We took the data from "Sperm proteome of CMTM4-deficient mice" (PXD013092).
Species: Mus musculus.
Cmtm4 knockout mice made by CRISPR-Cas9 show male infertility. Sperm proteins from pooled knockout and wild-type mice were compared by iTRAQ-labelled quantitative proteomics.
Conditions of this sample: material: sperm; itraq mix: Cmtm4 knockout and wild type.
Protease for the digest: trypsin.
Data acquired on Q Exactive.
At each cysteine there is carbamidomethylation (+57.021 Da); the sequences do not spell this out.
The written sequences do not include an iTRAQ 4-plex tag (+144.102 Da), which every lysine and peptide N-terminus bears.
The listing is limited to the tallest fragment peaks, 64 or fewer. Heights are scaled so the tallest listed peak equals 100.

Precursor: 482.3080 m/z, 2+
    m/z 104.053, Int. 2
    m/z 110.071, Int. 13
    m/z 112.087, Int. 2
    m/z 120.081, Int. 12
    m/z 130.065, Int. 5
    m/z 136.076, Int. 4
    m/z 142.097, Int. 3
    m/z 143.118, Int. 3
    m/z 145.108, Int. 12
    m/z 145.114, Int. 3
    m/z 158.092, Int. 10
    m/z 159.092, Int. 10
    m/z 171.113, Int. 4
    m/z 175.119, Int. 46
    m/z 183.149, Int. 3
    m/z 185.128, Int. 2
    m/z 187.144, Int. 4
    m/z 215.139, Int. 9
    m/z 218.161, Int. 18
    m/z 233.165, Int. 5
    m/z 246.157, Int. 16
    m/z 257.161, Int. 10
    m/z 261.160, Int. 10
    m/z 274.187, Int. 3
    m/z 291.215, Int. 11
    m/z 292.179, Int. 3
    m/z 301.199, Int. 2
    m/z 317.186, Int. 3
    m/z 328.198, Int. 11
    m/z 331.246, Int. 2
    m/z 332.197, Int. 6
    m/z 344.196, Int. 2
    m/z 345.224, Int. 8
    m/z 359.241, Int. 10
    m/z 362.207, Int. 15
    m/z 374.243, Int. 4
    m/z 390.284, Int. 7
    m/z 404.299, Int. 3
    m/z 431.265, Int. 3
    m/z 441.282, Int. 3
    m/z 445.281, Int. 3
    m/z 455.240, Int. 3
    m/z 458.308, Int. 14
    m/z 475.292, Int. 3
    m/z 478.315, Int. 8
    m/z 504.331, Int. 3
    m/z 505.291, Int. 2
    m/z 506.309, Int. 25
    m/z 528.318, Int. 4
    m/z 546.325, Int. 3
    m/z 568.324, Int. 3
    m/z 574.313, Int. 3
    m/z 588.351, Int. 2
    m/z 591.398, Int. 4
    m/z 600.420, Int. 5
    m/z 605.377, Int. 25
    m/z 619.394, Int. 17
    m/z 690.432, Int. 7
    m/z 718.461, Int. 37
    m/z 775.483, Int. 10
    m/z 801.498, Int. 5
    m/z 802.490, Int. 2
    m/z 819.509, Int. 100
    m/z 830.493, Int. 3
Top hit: TLFLAVR
Confidence in the match: 99%
Formula: C43[13C]3H78N11[15N]O10; Matched intensity: 58%; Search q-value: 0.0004; Observed mass: 962.601 Da
Fragment annotation:
    m/z 104.053, Int. 2 [?]
    m/z 110.071, Int. 13 [?]
    m/z 112.087, Int. 2 [imm(R-NH3)]
    m/z 120.081, Int. 12 [imm(F)]
    m/z 130.065, Int. 5 [?]
    m/z 136.076, Int. 4 [?]
    m/z 142.097, Int. 3 [?]
    m/z 143.118, Int. 3 [int AV-CO]
    m/z 145.108, Int. 12 [whole tag]
    m/z 145.114, Int. 3 [?]
    m/z 158.092, Int. 10 [y1-NH3]
    m/z 159.092, Int. 10 [?]
    m/z 171.113, Int. 4 [int AV]
    m/z 175.119, Int. 46 [y1]
    m/z 183.149, Int. 3 [?]
    m/z 185.128, Int. 2 [int LA]
    m/z 187.144, Int. 4 [?]
    m/z 215.139, Int. 9 [?]
    m/z 218.161, Int. 18 [a1]
    m/z 233.165, Int. 5 [int LF-CO]
    m/z 246.157, Int. 16 [b1]
    m/z 257.161, Int. 10 [y2-NH3]
    m/z 261.160, Int. 10 [int LF]
    m/z 274.187, Int. 3 [y2]
    m/z 291.215, Int. 11 [?]
    m/z 292.179, Int. 3 [?]
    m/z 301.199, Int. 2 [?]
    m/z 317.186, Int. 3 [?]
    m/z 328.198, Int. 11 [y3-NH3]
    m/z 331.246, Int. 2 [a2]
    m/z 332.197, Int. 6 [int FLA]
    m/z 344.196, Int. 2 [?]
    m/z 345.224, Int. 8 [y3]
    m/z 359.241, Int. 10 [b2]
    m/z 362.207, Int. 15 [?]
    m/z 374.243, Int. 4 [int LFL]
    m/z 390.284, Int. 7 [?]
    m/z 404.299, Int. 3 [?]
    m/z 431.265, Int. 3 [int FLAV]
    m/z 441.282, Int. 3 [y4-NH3]
    m/z 445.281, Int. 3 [int LFLA]
    m/z 455.240, Int. 3 [?]
    m/z 458.308, Int. 14 [y4]
    m/z 475.292, Int. 3 [?]
    m/z 478.315, Int. 8 [a3]
    m/z 504.331, Int. 3 [?]
    m/z 505.291, Int. 2 [?]
    m/z 506.309, Int. 25 [b3]
    m/z 528.318, Int. 4 [?]
    m/z 546.325, Int. 3 [?]
    m/z 568.324, Int. 3 [?]
    m/z 574.313, Int. 3 [?]
    m/z 588.351, Int. 2 [y5-NH3]
    m/z 591.398, Int. 4 [a4]
    m/z 600.420, Int. 5 [?]
    m/z 605.377, Int. 25 [y5]
    m/z 619.394, Int. 17 [b4]
    m/z 690.432, Int. 7 [b5]
    m/z 718.461, Int. 37 [y6]
    m/z 775.483, Int. 10 [?]
    m/z 801.498, Int. 5 [?]
    m/z 802.490, Int. 2 [?]
    m/z 819.509, Int. 100 [?]
    m/z 830.493, Int. 3 [?]